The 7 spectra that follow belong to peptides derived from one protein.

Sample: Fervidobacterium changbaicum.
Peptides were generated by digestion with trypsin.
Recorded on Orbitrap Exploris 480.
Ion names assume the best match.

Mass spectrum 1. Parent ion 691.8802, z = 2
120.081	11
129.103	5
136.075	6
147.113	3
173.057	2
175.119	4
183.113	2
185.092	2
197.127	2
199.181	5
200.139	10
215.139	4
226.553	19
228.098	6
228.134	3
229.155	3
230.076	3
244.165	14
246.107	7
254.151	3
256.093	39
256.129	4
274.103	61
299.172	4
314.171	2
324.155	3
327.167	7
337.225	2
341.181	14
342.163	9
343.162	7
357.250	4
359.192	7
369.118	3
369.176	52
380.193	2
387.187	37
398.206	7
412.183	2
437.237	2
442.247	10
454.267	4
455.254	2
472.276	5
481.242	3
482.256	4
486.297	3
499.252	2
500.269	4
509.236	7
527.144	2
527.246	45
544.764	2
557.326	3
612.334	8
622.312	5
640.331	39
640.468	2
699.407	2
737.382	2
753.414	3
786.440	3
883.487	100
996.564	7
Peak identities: y9 (883.487); b3 (274.103); b4-18 (369.176); internal PSAAAE (527.246); b3-18 (256.093); b4 (387.187); y2 (244.165); y9^2 (442.247); y10 (996.564); a3 (246.107); a4 (359.192); internal PSAA (327.167); internal PSAAA (398.206); internal AAAE (343.162); y1-18 (129.103); a5 (472.276); b5 (500.269); y3 (357.250); b5-18 (482.256); internal PSA (256.129); internal TL (215.139); y8 (786.440); y1 (147.113); y4 (486.297); y5 (557.326); internal PS (185.092); b2 (173.057); internal AEI (314.171); internal TL-18 (197.127); b8-18 (737.382); y7 (699.407)
Leading candidate: DGTLIPSAAAEIPK, 0.99

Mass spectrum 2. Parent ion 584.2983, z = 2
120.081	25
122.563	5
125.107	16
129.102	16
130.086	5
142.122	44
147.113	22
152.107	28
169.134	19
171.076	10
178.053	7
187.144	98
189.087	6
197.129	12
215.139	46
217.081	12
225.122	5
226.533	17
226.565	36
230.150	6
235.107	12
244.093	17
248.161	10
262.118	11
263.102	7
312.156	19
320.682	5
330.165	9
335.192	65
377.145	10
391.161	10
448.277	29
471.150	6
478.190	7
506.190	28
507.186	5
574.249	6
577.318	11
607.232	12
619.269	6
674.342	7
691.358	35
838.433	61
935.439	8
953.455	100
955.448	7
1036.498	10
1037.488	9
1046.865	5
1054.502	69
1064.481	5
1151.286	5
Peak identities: y8 (953.455); a2 (187.144); y9 (1054.502); y3 (335.192); y7 (838.433); b2 (215.139); y6 (691.358); y4 (448.277); internal DFNE (506.190); imm(F) (120.081); y1 (147.113); b3-18 (312.156); internal NE (244.093); y1-18 (129.102); internal DF-28 (235.107); internal TD (217.081); b2-18 (197.129); y5 (577.318); internal FN (262.118); y9-18 (1036.498); internal ST-18 (171.076); internal DFN (377.145); y2 (248.161); internal FNE (391.161); b3 (330.165); y9-17 (1037.488); y8-18 (935.439); internal DF (263.102); internal TDFN (478.190); y6-17 (674.342); b5-17 (574.249); internal ST (189.087); y2-18 (230.150); y1-17 (130.086)
Leading candidate: LTDFNEISTK, 0.99

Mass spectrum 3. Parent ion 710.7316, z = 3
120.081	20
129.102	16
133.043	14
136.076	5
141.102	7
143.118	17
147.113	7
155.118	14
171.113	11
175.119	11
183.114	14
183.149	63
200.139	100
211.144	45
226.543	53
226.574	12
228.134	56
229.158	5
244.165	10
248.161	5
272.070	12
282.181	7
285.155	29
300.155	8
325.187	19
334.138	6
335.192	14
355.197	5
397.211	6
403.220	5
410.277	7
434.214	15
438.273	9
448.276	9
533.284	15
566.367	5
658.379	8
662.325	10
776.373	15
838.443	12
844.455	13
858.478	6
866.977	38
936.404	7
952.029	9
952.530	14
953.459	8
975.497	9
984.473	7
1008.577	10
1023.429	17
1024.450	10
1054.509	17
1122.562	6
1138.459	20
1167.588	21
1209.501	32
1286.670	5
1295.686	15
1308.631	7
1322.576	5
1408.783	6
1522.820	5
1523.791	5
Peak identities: a2 (200.139); b2 (228.134); y15^2 (866.977); b3 (285.155); y10 (1167.588); imm(F) (120.081); internal PLN (325.187); y9 (1054.509); y1-18 (129.102); y11 (1295.686); y17^2 isotope (952.530); y3 (335.192); y18^2 (1008.577); internal IPLN (438.273); y4 (448.276); y17^2 (952.029); y8 (953.459); y1 (147.113); y13 (1522.820); internal PLNLK (566.367); y2 (248.161)
Leading candidate: NIGIPLNLKLTDFNEISTK, 0.99
Probably mixed in: IGEFMWSVVEPK, 2+, precursor 711.36. Ions: b2 (171.113); y2 (244.165); b3 (300.155); y6 (658.379); y7 (844.455); y8 (975.497); y9 (1122.562); y11 (1308.631)

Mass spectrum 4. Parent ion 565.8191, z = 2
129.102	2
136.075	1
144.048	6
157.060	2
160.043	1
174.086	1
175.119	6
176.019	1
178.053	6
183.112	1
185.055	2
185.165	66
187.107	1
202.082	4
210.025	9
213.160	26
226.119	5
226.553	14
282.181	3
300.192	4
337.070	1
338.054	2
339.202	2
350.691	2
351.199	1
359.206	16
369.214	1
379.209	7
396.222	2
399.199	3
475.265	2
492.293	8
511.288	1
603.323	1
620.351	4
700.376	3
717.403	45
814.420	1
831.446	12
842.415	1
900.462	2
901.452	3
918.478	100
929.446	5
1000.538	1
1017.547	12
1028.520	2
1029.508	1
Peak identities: y8 (918.478); a2 (185.165); y6 (717.403); b2 (213.160); y6^2 (359.206); y9 (1017.547); y7 (831.446); y4 (492.293); y3 (379.209); y1 (175.119); internal PQ (226.119); y5 (620.351); internal SN (202.082); b3 (300.192); y6-17 (700.376); y8-17 (901.452); b3-18 (282.181); internal PQL (339.202); y8-18 (900.462); y6-17^2 (350.691); b4-18 (396.222); y4-17 (475.265); internal VS (187.107); y7-17 (814.420); internal SN-28 (174.086); y5-17 (603.323); b5 (511.288)
Leading candidate: IVSNPQLGFR, 0.99

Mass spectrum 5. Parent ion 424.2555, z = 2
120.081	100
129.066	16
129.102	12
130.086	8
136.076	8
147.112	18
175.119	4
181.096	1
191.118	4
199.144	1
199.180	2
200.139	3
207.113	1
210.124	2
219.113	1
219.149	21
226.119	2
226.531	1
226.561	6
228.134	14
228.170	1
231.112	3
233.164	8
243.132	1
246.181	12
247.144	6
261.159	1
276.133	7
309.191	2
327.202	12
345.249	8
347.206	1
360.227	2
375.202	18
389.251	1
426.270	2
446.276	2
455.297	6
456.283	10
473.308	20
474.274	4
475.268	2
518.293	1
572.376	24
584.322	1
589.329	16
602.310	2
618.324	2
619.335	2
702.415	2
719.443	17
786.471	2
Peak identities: imm(F) (120.081); y5 (572.376); internal FV-28 (219.149); y4 (473.308); b4 (375.202); y1 (147.112); y6 (719.443); b2 (129.066); internal VQ (228.134); internal VQV (327.202); y2 (246.181); y1-18 (129.102); y4-17 (456.283); y1-17 (130.086); y3 (345.249); b3 (276.133); y4-18 (455.297); internal FV (247.144); internal FVQV (474.274); internal AF-28 (191.118); internal VQ-28 (200.139); y6-17 (702.415); y6^2 (360.227); internal VQVV (426.270); y2-18 (228.170); internal AF (219.113); internal VV (199.144); a4 (347.206); b6-18 (584.322)
Leading candidate: GAFVQVVK, 0.99

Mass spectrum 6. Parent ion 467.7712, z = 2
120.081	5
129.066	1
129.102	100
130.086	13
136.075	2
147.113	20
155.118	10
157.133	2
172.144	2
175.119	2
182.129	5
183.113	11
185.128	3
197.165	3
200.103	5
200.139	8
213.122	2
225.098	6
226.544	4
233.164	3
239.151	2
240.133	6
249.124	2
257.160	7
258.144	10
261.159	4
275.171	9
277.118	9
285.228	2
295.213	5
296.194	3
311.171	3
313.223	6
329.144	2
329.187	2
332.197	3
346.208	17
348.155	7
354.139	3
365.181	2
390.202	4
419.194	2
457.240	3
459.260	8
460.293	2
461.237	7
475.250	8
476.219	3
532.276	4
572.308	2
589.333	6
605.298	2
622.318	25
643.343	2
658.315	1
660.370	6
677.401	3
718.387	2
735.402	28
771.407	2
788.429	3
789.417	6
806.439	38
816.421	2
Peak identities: y1-18 (129.102); y7 (806.439); y6 (735.402); y5 (622.318); y1 (147.113); y3 (346.208); y1-17 (130.086); b2-17 (183.113); y2-17 (258.144); y2 (275.171); internal FE (277.118); precursor-17^2 (459.260); y4 (475.250); b2 (200.139); internal FEA (348.155); internal AIFE (461.237); y2-18 (257.160); b6 (660.370); b5 (589.333); b3 (313.223); y7-17 (789.417); imm(F) (120.081); b2-18 (182.129); b3-18 (295.213); internal AQ (200.103); internal IFE (390.202); internal IF (261.159); internal AI (185.128); b3-17 (296.194); y4-18 (457.240); internal IF-28 (233.164); b7 (788.429); internal AIF (332.197); b5-17 (572.308); b4 (460.293); internal AI-28 (157.133); y5-17 (605.298); b7-17 (771.407); b6-17 (643.343); a3 (285.228); a2 (172.144); internal FE-28 (249.124); internal EAQ (329.144)
Leading candidate: KAIFEAQK, 0.99

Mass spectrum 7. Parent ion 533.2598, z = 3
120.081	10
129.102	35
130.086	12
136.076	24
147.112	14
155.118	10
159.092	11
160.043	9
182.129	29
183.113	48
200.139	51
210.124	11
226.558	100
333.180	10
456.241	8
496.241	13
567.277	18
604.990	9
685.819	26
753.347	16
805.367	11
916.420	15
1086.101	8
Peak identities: a2 (200.139); y1-18 (129.102); y11^2 (685.819); imm(Y) (136.076); y5 (567.277); y6 (753.347); y7 (916.420); y1 (147.112); y4 (496.241); y1-17 (130.086); b2-18 (210.124); imm(W) (159.092); y3 (333.180)
Leading candidate: QVPNDKYWAYGEK, 0.99

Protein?
ABC transporter substrate-binding protein (CBS1_04840, A0ABX5QRL8).

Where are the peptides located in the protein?
DGTLIPSAAAEIPK (63-76), GAFVQVVK (206-213), QVPNDKYWAYGEK (214-226), IVSNPQLGFR (313-322), NIGIPLNLKLTDFNEISTK (465-483), LTDFNEISTK (474-483), KAIFEAQK (548-555).

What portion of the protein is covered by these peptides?
72 of 604 residues (12%).